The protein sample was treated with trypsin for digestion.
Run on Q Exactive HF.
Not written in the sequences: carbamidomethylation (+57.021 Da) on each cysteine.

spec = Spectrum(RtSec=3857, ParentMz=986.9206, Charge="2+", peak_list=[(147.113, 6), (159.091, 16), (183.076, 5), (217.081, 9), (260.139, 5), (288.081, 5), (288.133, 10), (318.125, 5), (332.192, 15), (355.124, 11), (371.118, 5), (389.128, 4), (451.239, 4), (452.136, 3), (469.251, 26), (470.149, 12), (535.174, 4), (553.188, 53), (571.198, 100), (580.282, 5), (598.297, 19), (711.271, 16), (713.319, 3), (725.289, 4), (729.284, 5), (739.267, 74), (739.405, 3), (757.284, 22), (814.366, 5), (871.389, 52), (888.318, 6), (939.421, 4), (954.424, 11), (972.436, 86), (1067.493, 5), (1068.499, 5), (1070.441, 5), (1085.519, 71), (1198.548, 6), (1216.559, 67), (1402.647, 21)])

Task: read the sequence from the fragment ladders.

Precursor: m/z 986.9206; charge: 2+; neutral mass: 1971.827 Da.

Reading from the C-terminal end, the y series starts at water plus a proton (19.018):
y1 147.113: +128.095 = K
y3 332.192: +185.079 = a mass that would fit A + N, or G + Q
y4 469.251: +137.059 = H
y5 598.297: +129.046 = E
y6 713.319: +115.022 = D
y7 814.366: +101.047 = T
y8 871.389: +57.023 = G
y9 972.436: +101.047 = T
y10 1085.519: +113.083 = L/I
y11 1216.559: +131.040 = M
y12 1402.647: +186.088 = W
Gap between the last y ion and the whole peptide (MH+): 570.19 = a gap that this step does not resolve

b series, read from the N-terminus, beginning at a proton (1.007):
b 183.076: +182.069 = a gap that this step does not resolve
b 355.124: +172.048 = a mass that would fit D + G
b 470.149: +115.025 = D
b 571.198: +101.049 = T
b 757.284: +186.086 = W
b 888.318: +131.034 = M

These steps get as far as [182.069][172.048]DTWMLTGTDEH[185.079]K, leaving the gaps open. L stands for leucine or isoleucine, which have the same mass.

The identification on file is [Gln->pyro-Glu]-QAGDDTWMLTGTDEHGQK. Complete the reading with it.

Gap 182.069 -> [Gln->pyro-Glu]-QA (182.069)
Gap 172.048 -> GD (172.048)
Gap 185.079 -> GQ (185.080)
The whole peptide comes to 1971.827 Da, against 1971.827 measured.

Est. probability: 99%
Peak annotations:
mz,ion
147.113,y1
332.192,y3
469.251,y4
598.297,y5
713.319,y6
814.366,y7
871.389,y8
972.436,y9
1085.519,y10
1216.559,y11
1402.647,y12
183.076,b2
355.124,b4
470.149,b5
571.198,b6
757.284,b7
888.318,b8
451.239,y4-H2O
580.282,y5-H2O
954.424,y9-H2O
1068.499,y10-NH3
1198.548,y11-H2O
452.136,b5-H2O
553.188,b6-H2O
739.267,b7-H2O
729.284,a7
217.081,int DT
260.139,int TW-CO
288.081,int GDD
288.133,int TW
318.125,int WM
389.128,int GDDT
159.091,W immonium